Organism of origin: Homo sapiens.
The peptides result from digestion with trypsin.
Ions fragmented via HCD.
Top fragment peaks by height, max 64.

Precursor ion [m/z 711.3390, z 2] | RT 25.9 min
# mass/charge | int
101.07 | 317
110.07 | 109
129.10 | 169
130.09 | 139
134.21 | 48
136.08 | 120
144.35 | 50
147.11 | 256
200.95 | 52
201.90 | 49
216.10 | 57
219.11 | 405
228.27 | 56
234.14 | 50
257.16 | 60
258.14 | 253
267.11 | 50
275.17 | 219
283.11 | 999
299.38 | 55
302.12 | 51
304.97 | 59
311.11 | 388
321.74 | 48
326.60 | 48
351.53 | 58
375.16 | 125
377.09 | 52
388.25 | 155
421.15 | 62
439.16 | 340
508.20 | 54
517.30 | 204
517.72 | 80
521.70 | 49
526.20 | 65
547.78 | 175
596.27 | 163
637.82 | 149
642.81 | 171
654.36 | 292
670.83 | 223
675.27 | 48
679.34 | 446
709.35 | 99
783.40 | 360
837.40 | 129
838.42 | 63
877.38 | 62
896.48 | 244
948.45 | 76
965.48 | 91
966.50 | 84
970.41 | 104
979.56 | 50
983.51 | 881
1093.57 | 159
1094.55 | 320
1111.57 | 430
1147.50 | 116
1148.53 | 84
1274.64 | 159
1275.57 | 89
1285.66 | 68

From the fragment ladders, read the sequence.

Precursor m/z 711.3390, charge 2+, neutral mass 1420.663 Da.

Stepping through the y ions from the C-terminus, beginning from water plus a proton (19.018):
y1 147.11: +128.09 = K
y2 275.17: +128.06 = Q
y3 388.25: +113.08 = L/I
y4 517.30: +129.05 = E
y5 654.36: +137.06 = H
y6 783.40: +129.04 = E
y7 896.48: +113.08 = L/I
y8 983.51: +87.03 = S
y9 1111.57: +128.06 = Q
y10 1274.64: +163.07 = Y
Taking the last y ion from MH+ leaves 147.03 = M(+15.99)

b ladder, starting at 1.007 for a proton, read from the N-terminus:
b2 311.11: +310.10 = a gap that could be M(+15.99) + Y
b3 439.16: +128.05 = Q
b? 1147.50: +708.34 = a gap that this step does not resolve
b? 1275.57: +128.07 = Q
Beyond the last b ion, up to the whole peptide (MH+, less water): 128.09 = K

M(+15.99)YQSLEHELQK is the matched peptide, and its calculated mass is 1420.666 Da. The masses do not tell L from I, so that choice is not read from the ladders.

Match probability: 0.99
Ion assignments: 101.07 is Q immonium; 110.07 is H immonium; 129.10 is y1-H2O; 130.09 is y1-NH3; 136.08 is Y immonium; 147.11 is y1; 216.10 is internal QS; 257.16 is y2-H2O; 258.14 is y2-NH3; 267.11 is internal EH; 275.17 is y2; 283.11 is a2; 311.11 is b2; 388.25 is y3; 421.15 is b3-H2O; 439.16 is b3; 517.30 is y4; 517.72 is b8^2; 547.78 is y9-NH3^2; 637.82 is y10^2; 654.36 is y5; 679.34 is precursor-CH4SO^2; 783.40 is y6; 896.48 is y7; 966.50 is y8-NH3; 983.51 is y8; 1093.57 is y9-H2O; 1094.55 is y9-NH3; 1111.57 is y9; 1147.50 is b9; 1274.64 is y10; 1275.57 is b10